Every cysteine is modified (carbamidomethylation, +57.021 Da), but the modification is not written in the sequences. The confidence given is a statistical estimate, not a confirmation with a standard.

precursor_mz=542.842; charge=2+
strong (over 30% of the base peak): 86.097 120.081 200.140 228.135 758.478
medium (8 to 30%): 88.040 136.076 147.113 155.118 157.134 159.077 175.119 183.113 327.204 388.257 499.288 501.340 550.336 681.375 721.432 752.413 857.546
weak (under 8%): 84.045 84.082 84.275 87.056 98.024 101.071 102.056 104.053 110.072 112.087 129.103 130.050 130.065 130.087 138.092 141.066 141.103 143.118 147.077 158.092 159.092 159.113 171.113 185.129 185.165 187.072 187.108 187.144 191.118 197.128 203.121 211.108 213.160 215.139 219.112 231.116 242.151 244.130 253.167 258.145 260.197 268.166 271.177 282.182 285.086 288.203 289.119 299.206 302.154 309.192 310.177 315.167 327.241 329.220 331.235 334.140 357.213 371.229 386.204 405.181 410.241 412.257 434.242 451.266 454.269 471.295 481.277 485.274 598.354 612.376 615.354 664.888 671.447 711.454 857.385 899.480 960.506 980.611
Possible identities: {"NLVSGILGAIK": "99%"}
Formula: C49H89N13O14; Measured neutral mass: 1083.669 Da
Annotation:
* 147.113 = y1
* 260.197 = y2
* 331.235 = y3
* 388.257 = y4
* 501.340 = y5
* 671.447 = y7
* 758.478 = y8
* 857.546 = y9
* 228.135 = b2
* 327.204 = b3
* 129.103 = y1-H2O
* 130.087 = y1-NH3
* 371.229 = y4-NH3
* 211.108 = b2-NH3
* 309.192 = b3-H2O
* 310.177 = b3-NH3
* 87.056 = a1
* 200.140 = a2
* 299.206 = a3
* 143.118 = internal-GI-CO
* 157.134 = internal-AI-CO
* 159.113 = internal-VS-CO
* 171.113 = internal-GI
* 185.129 = internal-AI
* 185.165 = internal-LV-CO
* 187.108 = internal-VS
* 213.160 = internal-LV
* 242.151 = internal-LGA
* 244.130 = internal-VSG
* 258.145 = internal-SGI
* 357.213 = internal-LVSG
* 84.082 = imm. K-NH3
* 86.097 = imm. L/I

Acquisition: The protease used was trypsin. Fragmentation by HCD.